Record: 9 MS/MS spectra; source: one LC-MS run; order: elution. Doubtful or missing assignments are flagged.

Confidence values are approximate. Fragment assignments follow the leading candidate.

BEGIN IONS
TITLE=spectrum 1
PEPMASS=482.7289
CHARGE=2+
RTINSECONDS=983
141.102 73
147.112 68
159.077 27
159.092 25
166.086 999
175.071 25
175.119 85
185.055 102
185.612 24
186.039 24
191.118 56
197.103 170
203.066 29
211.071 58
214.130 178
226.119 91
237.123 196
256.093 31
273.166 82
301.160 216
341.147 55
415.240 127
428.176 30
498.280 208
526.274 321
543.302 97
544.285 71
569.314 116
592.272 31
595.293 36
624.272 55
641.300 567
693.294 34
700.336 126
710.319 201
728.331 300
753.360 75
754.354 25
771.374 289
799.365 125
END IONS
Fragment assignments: 166.086 [y1 +F]; 237.123 [y2 +A]; 214.130 [b2 +GR]; 301.160 [b3 +S]; 526.274 [b5 +PQ]; 641.300 [b6 +N(deam)]; 728.331 [b7 +S]; 799.365 [b8 +A]; 197.103 [b2-NH3]; 624.272 [b6-NH3]; 710.319 [b7-H2O]; 273.166 [a3]; 498.280 [a5]; 700.336 [a7]; 771.374 [a8]; 159.077 [internal SA]; 175.071 [internal N(deam)S-CO]; 185.055 [internal N(deam)S-H2O]; 203.066 [internal N(deam)S]; 226.119 [internal PQ]; 341.147 [internal PQN(deam)]; 428.176 [internal SPQN(deam)]
ID: GRSPQN(deam)SAF
Confidence: 0.98
Modifications: deamidation on N6
Molecular formula: C40H61N13O15
Calculated mass: 963.4410 Da
Error: +2.3 ppm
Source protein: CCN family member 5 (CCN5, O76076)
Organism: Homo sapiens

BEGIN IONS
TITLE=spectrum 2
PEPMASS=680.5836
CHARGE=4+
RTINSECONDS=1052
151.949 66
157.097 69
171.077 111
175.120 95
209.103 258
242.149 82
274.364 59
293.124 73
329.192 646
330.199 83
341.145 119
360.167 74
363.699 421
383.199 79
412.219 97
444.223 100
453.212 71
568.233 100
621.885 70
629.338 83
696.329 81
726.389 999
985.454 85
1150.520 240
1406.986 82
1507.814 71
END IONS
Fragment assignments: 175.120 [y1 +R]; 629.338 [y5]; 726.389 [y6 +P]; 363.699 [y6²⁺]; 444.223 [b4]
ID: LGC(cam)LSHKSDSC(cam)SDFTAILPDKPNR via the M+1 peak
Confidence: 0.60

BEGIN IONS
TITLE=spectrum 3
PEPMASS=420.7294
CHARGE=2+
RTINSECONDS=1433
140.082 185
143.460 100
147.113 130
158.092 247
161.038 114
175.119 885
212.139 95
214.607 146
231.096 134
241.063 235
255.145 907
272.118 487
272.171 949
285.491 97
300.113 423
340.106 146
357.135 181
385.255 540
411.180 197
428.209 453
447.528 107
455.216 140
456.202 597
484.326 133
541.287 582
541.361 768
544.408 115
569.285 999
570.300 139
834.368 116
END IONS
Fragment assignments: 175.119 [y1 +R]; 272.171 [y2 +P]; 385.255 [y3 +L]; 484.326 [y4 +V]; 300.113 [b2 +C(pyrocam)R]; 357.135 [b3 +G]; 456.202 [b4 +V]; 569.285 [b5 +L]; 158.092 [y1-NH3]; 255.145 [y2-NH3]; 340.106 [b3-NH3]; 272.118 [a2]; 428.209 [a4]
ID: C(pyrocam)RGVLPR
Confidence: 0.75

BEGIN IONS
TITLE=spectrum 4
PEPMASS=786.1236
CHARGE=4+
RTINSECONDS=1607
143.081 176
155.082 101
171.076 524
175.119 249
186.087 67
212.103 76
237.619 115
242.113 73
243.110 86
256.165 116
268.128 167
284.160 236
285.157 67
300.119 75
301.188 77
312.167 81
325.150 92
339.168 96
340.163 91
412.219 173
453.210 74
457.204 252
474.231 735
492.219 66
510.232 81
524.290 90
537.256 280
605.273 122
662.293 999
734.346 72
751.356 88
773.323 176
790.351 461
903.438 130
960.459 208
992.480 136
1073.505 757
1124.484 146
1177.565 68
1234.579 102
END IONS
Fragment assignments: 175.119 [y1 +R]; 474.231 [y4 +P(ox)GE]; 237.619 [y4²⁺]; 605.273 [y5 +M]; 662.293 [y6 +G]; 790.351 [y7 +Q]; 903.438 [y8 +L]; 960.459 [y9 +G]; 1073.505 [y10 +P(ox)]; 537.256 [y10²⁺]; 186.087 [b3 +GGA]; 243.110 [b4 +G]; 340.163 [b5 +P]; 453.210 [b6 +P(ox)]; 510.232 [b7 +G]; 1177.565 [b15]; 1234.579 [b16 +G]; 751.356 [b19²⁺ +PP(ox)G]; 457.204 [y4-NH3]; 773.323 [y7-NH3]; 492.219 [b7-H2O]; 312.167 [a5]; 143.081 [internal AA]; 155.082 [internal GP]; 171.076 [internal P(ox)G]; 242.113 [internal P(ox)GA]; 268.128 [internal GPP(ox)]; 284.160 [internal P(ox)GL]; 300.119 [internal P(ox)GE]; 325.150 [internal GPP(ox)G]; 339.168 [internal AGPP(ox)]; 412.219 [internal P(ox)GLQ]
ID: GGAGPP(ox)GPEGGKGAAGPP(ox)GPP(ox)GAAGTP(ox)GLQGMP(ox)GER
Confidence: 0.35

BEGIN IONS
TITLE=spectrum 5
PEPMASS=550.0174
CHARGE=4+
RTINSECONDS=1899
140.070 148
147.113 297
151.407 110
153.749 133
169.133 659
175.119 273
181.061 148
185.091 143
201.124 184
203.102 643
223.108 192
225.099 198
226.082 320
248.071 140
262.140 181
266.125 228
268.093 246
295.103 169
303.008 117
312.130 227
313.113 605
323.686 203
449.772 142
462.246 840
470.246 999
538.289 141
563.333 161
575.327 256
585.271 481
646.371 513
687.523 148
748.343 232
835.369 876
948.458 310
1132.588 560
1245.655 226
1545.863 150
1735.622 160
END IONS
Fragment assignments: 175.119 [y1 +R]; 470.246 [y4 +SHA]; 585.271 [y5 +N(deam)]; 748.343 [y6 +Y]; 835.369 [y7 +S]; 948.458 [y8 +L]; 1132.588 [y10 +AI]; 1245.655 [y11 +I]; 226.082 [b2-H2O]; 313.113 [b3-H2O]; 201.124 [internal LS]; 225.099 [internal SH]; 248.071 [internal SC(cam)]; 266.125 [internal GAH]; 462.246 [internal PVGAH]; 575.327 [internal PVGAHI]
ID: ENSC(cam)PVGAHIAILSYN(deam)SHAR
Confidence: 0.90
Modifications: carbamidomethylation on C4 and deamidation on N16
Molecular formula: C93H145N29O31S
Calculated mass: 2196.0382 Da
Error: +1.0 ppm
Source protein: Collagen alpha-6(VI) chain (COL6A6, A6NMZ7)
Organism: Homo sapiens

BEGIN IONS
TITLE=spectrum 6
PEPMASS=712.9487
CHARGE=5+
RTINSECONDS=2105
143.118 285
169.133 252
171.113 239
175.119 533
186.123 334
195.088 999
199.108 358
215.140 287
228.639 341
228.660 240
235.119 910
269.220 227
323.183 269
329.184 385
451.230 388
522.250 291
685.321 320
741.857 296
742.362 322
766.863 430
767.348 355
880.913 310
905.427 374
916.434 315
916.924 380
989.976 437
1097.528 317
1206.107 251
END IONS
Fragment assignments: 175.119 [y1 +R]; 451.230 [y3 +FE]; 766.863 [y12²⁺]; 880.913 [y14²⁺ +LD]; 916.434 [y15²⁺ +A]; 989.976 [y16²⁺ +F]; 195.088 [b2 +HG]; 323.183 [b3 +K]; 905.427 [b8]; 685.321 [b12²⁺]; 741.857 [b13²⁺ +L]; 171.113 [internal PT-CO]; 186.123 [internal GK]; 199.108 [internal PT]; 235.119 [internal HP]; 742.362 [b13²⁺ 13C]
ID: HGKPEC(cam)PVHPTELVFALDHSRDVTEQEFER via the M+1 peak
Confidence: 0.90
Modifications: carbamidomethylation on C6
Molecular formula: C155H235N45O50S
Calculated mass: 3558.6950 Da
Source protein: Collagen alpha-6(VI) chain (COL6A6, A6NMZ7)
Organism: Homo sapiens

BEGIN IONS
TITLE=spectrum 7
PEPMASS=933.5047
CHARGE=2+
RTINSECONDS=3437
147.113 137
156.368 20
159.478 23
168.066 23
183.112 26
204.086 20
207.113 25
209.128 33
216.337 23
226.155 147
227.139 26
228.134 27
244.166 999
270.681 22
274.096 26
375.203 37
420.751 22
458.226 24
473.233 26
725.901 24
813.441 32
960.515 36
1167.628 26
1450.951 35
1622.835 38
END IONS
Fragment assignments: 147.113 [y1 +K]; 244.166 [y2 +P]; 960.515 [y10]; 226.155 [y2-H2O]; 227.139 [y2-NH3]
ID: LFGKGTTVTVSSASPTSPK via the M+1 peak
Confidence: 0.50

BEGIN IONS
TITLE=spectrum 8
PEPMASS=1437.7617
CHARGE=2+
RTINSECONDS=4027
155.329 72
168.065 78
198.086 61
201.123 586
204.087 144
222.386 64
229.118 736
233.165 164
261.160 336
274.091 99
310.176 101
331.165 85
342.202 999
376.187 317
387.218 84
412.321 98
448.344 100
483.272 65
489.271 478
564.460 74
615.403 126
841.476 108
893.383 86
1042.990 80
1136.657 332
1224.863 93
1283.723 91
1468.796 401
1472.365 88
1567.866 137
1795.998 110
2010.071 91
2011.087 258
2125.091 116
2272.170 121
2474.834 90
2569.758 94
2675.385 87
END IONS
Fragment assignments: 310.176 [y2 +YK]; 1136.657 [y9]; 1283.723 [y10 +F]; 1468.796 [y12 +GQ]; 1567.866 [y13 +V]; 2010.071 [y18]; 2125.091 [y19 +D]; 2272.170 [y20 +F]; 229.118 [b2 +DI]; 342.202 [b3 +L]; 489.271 [b4 +F]; 201.123 [a2]; 233.165 [internal LF-CO]; 261.160 [internal LF]; 376.187 [internal LFD]; 2011.087 [y18 13C]
ID: DILFLFDGSANLVGQFPVVRDFLYK via the M+1 peak
Confidence: 0.70
Competing matches: DILFLFDGSAN(deam)LVGQFPVVRDFLYK [0.20]
Source protein: Collagen alpha-3(VI) chain (COL6A3, P12111)
Organism: Homo sapiens

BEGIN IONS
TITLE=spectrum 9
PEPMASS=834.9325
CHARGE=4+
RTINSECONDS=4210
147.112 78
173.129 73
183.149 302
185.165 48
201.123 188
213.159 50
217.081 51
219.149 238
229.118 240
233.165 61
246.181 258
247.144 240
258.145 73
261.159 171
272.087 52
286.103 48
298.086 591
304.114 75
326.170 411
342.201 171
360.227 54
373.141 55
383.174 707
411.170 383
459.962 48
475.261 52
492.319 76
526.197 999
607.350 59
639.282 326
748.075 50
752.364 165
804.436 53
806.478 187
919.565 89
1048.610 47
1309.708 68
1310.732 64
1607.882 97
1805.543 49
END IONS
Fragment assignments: 147.112 [y1 +K]; 246.181 [y2 +V]; 173.129 [y3²⁺ +V]; 492.319 [y4 +F]; 607.350 [y5 +D]; 806.478 [y7 +AK]; 919.565 [y8 +I]; 1048.610 [y9 +E]; 1309.708 [y11 +NF]; 1607.882 [y14 +GLQ]; 804.436 [y14²⁺]; 298.086 [b3 +C(pyrocam)GP]; 411.170 [b4 +I]; 526.197 [b5 +D]; 639.282 [b6 +L]; 752.364 [b7 +L]; 383.174 [a4]; 185.165 [internal VL-CO]; 201.123 [internal SI]; 213.159 [internal VL]; 217.081 [internal SE]; 219.149 [internal FV-CO]; 229.118 [internal ID]; 233.165 [internal LF-CO]; 247.144 [internal FV]; 258.145 [internal SIG]; 261.159 [internal LF]; 286.103 [internal SSE-H2O]; 304.114 [internal SSE]; 326.170 [internal PID]; 342.201 [internal IDL]; 360.227 [internal LFV]
ID: C(pyrocam)GPIDLLFVLDSSESIGLQNFEIAKDFVVK
Confidence: 0.70

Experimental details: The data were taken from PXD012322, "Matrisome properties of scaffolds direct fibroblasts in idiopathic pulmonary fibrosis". Source organism: Homo sapiens. Conditions of this sample: clinical group: healthy. Peptides were produced with trypsin as the protease. Mass spectrometer Q Exactive, fragmentation HCD.